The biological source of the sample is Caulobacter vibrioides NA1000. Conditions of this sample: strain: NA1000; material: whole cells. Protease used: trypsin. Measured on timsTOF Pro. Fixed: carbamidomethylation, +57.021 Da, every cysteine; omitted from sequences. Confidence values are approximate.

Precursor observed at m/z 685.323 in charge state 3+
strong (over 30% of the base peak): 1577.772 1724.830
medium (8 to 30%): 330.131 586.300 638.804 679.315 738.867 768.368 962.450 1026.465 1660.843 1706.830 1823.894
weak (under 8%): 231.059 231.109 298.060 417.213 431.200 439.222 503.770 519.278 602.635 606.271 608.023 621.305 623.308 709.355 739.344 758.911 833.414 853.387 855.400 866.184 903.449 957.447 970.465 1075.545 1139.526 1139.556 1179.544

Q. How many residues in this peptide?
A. 17 amino acid residues.

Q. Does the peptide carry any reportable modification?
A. Affirmative: oxidation on M15.

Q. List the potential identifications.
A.
1. DDVFTSIHIEEFEVM(+15.99)AR: 99%

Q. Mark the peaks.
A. 231.059 = b2, 330.131 = b3, 621.305 = y5, 638.804 = y10²⁺, 679.315 = prec-H2O³⁺, 738.867 = y12²⁺, 768.368 = y6, 833.414 = y7-CH4SO, 903.449 = y15-H2O²⁺, 1026.465 = y8, 1075.545 = y9-CH4SO, 1139.526 = y9, 1577.772 = y13, 1660.843 = y14-CH4SO, 1706.830 = y14-H2O, 1724.830 = y14, 1823.894 = y15